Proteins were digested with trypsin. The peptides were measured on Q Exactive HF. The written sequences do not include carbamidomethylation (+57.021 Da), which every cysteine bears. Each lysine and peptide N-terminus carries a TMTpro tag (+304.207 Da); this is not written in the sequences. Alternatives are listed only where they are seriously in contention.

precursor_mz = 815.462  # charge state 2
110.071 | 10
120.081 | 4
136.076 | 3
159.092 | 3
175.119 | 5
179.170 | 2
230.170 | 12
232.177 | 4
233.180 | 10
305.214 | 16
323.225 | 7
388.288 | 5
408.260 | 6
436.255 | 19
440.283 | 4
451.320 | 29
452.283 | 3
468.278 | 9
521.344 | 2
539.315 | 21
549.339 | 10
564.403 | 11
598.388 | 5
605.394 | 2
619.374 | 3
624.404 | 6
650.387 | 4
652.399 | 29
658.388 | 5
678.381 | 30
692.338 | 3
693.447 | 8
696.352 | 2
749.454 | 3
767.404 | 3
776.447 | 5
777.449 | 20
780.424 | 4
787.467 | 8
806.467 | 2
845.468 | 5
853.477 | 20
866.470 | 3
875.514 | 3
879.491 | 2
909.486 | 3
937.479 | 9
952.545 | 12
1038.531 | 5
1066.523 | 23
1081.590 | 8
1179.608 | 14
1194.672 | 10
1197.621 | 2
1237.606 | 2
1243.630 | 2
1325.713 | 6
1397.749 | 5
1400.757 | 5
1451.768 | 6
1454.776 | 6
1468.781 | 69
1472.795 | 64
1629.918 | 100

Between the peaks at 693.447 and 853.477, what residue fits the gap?
They sit 160.030 apart, and that matches cysteine (C) with carbamidomethylation (residue mass 160.031).

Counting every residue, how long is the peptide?
8 residues.

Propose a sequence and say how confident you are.
MLEVCELK - near certain

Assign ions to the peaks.
305.21 whole tag
408.26 a1+
436.26 b1+
451.32 y1+
521.34 a2+
549.34 b2+
564.40 y2+
650.39 a3+
678.38 b3+
693.45 y3+
749.45 a4+
777.45 b4+
853.48 y4+
909.49 a5+
937.48 b5+
952.55 y5+
1038.53 a6+
1066.52 b6+
1081.59 y6+
1179.61 b7+
1194.67 y7+
1629.92 parent+

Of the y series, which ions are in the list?
y1, y2, y3, y4, y5, y6 and y7.

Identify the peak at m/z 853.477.
The peak at m/z 853.477 comes from y4+, that is, the last 4 residues (CELK), charge 1+.

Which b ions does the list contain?
b1, b2, b3, b4, b5, b6 and b7.